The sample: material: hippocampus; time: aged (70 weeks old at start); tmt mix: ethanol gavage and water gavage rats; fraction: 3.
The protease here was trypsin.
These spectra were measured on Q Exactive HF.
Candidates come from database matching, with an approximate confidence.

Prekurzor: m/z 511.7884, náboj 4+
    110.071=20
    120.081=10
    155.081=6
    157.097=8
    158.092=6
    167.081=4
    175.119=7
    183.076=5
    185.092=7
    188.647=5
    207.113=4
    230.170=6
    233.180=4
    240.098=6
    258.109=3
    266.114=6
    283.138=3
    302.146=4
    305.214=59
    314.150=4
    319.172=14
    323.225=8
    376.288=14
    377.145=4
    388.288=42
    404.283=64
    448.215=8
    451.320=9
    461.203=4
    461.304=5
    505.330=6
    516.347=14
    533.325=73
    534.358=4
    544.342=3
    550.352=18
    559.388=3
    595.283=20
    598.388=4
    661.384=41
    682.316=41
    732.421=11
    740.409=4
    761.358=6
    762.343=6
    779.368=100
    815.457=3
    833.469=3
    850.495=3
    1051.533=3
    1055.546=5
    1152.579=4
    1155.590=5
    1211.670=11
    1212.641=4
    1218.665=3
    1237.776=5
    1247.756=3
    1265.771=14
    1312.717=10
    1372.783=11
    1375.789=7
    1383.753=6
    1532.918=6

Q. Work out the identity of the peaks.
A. 175.119 y1, 319.172 y3, 448.215 y4, 595.283 y5, 682.316 y6, 779.368 y7, 1211.670 y8, 1312.717 y9, 1383.753 y10, 404.283 b1, 533.325 b2, 661.384 b3, 732.421 b4, 833.469 b5, 1265.771 b6, 158.092 y1-NH3, 302.146 y3-NH3, 761.358 y7-H2O, 762.343 y7-NH3, 815.457 b5-H2O, 1247.756 b6-H2O, 376.288 a1, 505.330 a2, 1237.776 a6, 157.097 int. PS-CO, 167.081 int. PS-H2O, 185.092 int. PS, 240.098 int. EQ-H2O, 258.109 int. EQ, 461.203 int. PSFE, 516.347 int. TK(+304.21)-H2O, 534.358 int. TK(+304.21), 120.081 F immonium, 305.214 tag ion

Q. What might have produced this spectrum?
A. (+304.21)-VEQATK(+304.21)PSFESGR
Conf.: secure
Not ruled out: none in contention

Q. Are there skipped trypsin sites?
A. There are none.

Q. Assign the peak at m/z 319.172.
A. The peak at m/z 319.172 comes from y3, that is, the last 3 residues (SGR), charge 1+.

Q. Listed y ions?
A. y1, y3, y4, y5, y6, y7, y8, y9 and y10.